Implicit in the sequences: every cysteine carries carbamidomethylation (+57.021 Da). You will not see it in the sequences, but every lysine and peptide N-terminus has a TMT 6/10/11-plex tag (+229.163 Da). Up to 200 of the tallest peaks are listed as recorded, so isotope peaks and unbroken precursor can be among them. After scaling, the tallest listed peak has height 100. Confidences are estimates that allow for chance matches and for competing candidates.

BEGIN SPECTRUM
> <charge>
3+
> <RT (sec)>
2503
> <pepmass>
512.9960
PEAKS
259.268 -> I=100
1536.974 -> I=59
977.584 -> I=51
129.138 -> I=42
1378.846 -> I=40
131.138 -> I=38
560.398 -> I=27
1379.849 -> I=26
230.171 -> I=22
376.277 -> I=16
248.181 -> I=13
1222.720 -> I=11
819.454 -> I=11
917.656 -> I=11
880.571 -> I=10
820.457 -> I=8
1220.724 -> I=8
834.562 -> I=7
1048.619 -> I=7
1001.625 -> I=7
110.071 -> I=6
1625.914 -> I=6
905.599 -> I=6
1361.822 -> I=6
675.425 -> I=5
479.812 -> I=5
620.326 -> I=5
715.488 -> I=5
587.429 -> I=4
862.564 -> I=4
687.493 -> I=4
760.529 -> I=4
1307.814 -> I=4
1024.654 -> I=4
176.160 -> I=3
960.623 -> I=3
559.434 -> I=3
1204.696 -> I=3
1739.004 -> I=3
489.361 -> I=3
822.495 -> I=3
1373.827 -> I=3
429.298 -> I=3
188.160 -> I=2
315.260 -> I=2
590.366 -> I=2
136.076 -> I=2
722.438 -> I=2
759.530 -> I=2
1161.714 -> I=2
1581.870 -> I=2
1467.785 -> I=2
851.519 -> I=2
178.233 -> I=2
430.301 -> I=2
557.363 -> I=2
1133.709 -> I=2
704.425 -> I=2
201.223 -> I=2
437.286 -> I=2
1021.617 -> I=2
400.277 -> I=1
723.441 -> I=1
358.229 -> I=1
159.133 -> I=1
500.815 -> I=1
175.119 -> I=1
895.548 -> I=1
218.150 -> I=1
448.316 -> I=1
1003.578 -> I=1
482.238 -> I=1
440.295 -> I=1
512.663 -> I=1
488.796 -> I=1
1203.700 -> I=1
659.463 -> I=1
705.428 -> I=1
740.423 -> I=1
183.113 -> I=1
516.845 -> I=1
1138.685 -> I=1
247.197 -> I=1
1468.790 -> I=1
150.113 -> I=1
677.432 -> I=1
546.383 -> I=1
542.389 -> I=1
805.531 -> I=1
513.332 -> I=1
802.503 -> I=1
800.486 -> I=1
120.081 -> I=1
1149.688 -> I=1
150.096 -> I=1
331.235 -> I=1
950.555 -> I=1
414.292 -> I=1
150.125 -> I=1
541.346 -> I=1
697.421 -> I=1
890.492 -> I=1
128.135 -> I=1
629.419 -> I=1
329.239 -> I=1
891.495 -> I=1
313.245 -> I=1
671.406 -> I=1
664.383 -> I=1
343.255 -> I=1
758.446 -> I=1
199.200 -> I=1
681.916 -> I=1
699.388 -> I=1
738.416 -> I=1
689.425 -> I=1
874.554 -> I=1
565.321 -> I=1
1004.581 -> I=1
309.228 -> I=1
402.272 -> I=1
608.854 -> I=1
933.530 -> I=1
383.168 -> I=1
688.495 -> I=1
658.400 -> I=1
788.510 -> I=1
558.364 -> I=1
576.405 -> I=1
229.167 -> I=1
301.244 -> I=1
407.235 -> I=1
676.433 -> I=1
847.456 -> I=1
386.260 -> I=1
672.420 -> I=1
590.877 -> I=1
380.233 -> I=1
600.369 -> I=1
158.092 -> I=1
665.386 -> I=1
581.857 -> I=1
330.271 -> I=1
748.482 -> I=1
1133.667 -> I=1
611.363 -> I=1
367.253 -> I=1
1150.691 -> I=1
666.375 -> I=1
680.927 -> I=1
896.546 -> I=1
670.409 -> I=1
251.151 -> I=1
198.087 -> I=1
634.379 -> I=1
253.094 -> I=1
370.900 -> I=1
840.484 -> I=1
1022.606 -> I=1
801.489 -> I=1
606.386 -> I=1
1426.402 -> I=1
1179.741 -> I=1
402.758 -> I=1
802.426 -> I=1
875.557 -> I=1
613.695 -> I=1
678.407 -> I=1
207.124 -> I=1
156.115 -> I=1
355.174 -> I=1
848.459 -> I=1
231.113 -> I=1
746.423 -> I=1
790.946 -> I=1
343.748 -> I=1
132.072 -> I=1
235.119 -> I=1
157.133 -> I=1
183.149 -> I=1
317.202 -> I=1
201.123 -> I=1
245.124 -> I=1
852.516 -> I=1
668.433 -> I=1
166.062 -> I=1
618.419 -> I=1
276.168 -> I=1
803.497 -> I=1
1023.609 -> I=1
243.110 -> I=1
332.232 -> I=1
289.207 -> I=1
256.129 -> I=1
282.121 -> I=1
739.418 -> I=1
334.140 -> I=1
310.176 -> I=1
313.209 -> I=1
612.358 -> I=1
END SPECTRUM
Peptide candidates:
- KQFDAIK	very high, 99%
Modified residues: only the fixed ones; Calculated monoisotopic mass: 1535.9644 Da; Precursor mass error: +1.2 ppm; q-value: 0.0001; Protein: Pyruvate dehydrogenase E1 component subunit alpha (pdhA, P21881); Location: 14-20; Measured neutral mass: 1535.966 Da
Ion assignments: 376.277 = y1 +K | 489.361 = y2 +I | 560.398 = y3 +A | 675.425 = y4 +D | 822.495 = y5 +F | 950.555 = y6 +Q | 587.429 = b1 +K | 715.488 = b2 +Q | 862.564 = b3 +F | 977.584 = b4 +D | 1048.619 = b5 +A | 1161.714 = b6 +I | 542.389 = y3-H2O | 658.400 = y4-NH3 | 933.530 = y6-NH3 | 559.434 = a1 | 687.493 = a2 | 834.562 = a3 | 1133.709 = a6 | 1536.974 = precursor | 334.140 = FDA internal | 120.081 = immonium F | 230.171 = tag ion | 128.135 = tag reporter | 129.138 = tag reporter | 131.138 = tag reporter | 676.433 = y4 M+1 | 688.495 = a2 M+1

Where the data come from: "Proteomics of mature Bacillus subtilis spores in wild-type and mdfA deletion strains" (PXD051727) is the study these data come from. The sample under study is from Bacillus subtilis PY79. Experimental condition: strain: PY79; material: mature spores; extract: high pH reversed-phase peptide fraction; fraction: 6. Enzyme used for proteolysis: trypsin. Measurements were performed with Orbitrap Fusion as the instrument.